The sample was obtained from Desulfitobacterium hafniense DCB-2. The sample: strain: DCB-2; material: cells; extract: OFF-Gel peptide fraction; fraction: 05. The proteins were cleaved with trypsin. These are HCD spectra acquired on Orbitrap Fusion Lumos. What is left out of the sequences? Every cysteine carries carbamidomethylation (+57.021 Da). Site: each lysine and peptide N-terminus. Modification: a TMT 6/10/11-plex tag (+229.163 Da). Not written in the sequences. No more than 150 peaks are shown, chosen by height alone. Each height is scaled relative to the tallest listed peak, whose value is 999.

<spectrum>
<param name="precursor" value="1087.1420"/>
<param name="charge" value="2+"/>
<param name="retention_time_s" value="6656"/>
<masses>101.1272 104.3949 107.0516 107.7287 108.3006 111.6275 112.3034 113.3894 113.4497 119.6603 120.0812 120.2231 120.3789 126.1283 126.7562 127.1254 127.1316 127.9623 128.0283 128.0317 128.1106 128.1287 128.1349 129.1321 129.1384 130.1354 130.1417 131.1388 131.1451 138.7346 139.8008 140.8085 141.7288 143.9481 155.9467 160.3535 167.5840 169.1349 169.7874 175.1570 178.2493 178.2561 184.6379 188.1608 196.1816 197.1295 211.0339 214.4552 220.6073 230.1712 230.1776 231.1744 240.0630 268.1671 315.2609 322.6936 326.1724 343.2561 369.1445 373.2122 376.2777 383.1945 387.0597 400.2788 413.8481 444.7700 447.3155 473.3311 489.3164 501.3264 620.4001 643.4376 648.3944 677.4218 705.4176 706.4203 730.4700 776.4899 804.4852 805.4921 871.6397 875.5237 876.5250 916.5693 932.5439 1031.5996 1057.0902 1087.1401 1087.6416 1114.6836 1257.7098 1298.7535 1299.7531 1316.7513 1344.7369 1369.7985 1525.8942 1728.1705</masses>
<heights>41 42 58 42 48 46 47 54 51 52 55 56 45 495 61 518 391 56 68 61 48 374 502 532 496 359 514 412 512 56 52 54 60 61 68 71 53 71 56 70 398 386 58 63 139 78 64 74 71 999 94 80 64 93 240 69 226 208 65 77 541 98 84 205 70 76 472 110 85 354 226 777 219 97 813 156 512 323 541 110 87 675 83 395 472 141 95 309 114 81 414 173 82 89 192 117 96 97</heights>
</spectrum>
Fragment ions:
* 376.2777 = y1
* 447.3155 = y2
* 643.4376 = y4
* 730.4700 = y5
* 916.5693 = y7
* 1031.5996 = y8
* 1298.7535 = y11
* 1369.7985 = y12
* 1525.8942 = y14
* 343.2561 = b1
* 400.2788 = b2
* 501.3264 = b3
* 648.3944 = b4
* 705.4176 = b5
* 804.4852 = b6
* 875.5237 = b7
* 932.5439 = b8
* 1257.7098 = b11
* 1344.7369 = b12
* 315.2609 = a1
* 473.3311 = a3
* 620.4001 = a4
* 677.4218 = a5
* 776.4899 = a6
* 1316.7513 = a12
* 1087.1401 = prec^2
* 169.1349 = internal PV-28
* 197.1295 = internal PV
* 268.1671 = internal GPL
* 326.1724 = internal PLD
* 383.1945 = internal GPLD
* 120.0812 = immonium F
* 230.1712 = intact tag
* 126.1283 = tag reporter
* 127.1254 = tag reporter
* 127.1316 = tag reporter
* 128.1287 = tag reporter
* 128.1349 = tag reporter
* 129.1321 = tag reporter
* 129.1384 = tag reporter
* 130.1354 = tag reporter
* 130.1417 = tag reporter
* 131.1388 = tag reporter
* 131.1451 = tag reporter
* 231.1744 = intact tag+i
* 706.4203 = b5+i
* 805.4921 = b6+i
* 876.5250 = b7+i
* 1087.6416 = prec^2+i
* 1299.7531 = y11+i
Ranking:
1. LGTFGVAGPLDSVSPVAK, near certain
Mods: only the fixed ones | Mass error: +6.2 ppm | Share of listed intensity explained: 81% | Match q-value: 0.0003 | Protein match: Methyl-accepting chemotaxis sensory transducer (Dhaf_4040, B8FT34) | Species: Desulfitobacterium hafniense | Precursor neutral mass: 2172.269 Da